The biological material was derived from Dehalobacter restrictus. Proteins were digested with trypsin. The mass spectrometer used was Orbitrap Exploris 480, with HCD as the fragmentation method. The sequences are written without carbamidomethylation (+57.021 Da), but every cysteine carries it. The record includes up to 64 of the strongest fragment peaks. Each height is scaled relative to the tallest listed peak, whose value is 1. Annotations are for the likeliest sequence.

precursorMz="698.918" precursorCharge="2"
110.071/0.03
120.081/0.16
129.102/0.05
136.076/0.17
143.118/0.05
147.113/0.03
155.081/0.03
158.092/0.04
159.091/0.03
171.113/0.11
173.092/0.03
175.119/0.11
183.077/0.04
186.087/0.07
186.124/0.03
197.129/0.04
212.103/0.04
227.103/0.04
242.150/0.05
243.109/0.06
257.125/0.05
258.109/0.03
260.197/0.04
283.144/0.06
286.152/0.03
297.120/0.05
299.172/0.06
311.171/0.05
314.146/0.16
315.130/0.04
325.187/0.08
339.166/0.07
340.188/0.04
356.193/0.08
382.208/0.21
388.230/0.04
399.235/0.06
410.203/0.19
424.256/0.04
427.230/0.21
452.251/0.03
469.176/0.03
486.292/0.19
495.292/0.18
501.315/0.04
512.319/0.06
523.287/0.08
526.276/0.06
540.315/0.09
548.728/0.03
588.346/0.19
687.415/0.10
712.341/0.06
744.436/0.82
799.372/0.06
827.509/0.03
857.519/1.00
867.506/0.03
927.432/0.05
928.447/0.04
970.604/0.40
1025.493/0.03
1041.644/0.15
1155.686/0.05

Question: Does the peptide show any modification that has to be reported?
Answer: None to report.

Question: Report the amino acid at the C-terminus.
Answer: That is arginine (R).

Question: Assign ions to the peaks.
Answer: {"175.119": "y1 +R", "388.230": "y4 +AAA", "501.315": "y5 +L", "588.346": "y6 +S", "687.415": "y7 +V", "744.436": "y8 +G", "857.519": "y9 +L", "970.604": "y10 +I", "1041.644": "y11 +A", "1155.686": "y12 +N", "171.113": "b2 +LG", "242.150": "b3 +A", "356.193": "b4 +N", "427.230": "b5 +A", "540.315": "b6 +I", "158.092": "y1-NH3", "512.319": "y11-H2O++", "339.166": "b4-NH3", "410.203": "b5-NH3", "523.287": "b6-NH3", "143.118": "a2", "399.235": "a5", "186.087": "internal-AN", "243.109": "internal-GAN", "257.125": "internal-ANA", "299.172": "internal-NAI", "314.146": "internal-GANA"}

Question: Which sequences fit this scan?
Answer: LGANAILGVSLAAAR [secure, 99%]

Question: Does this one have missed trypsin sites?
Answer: There are none.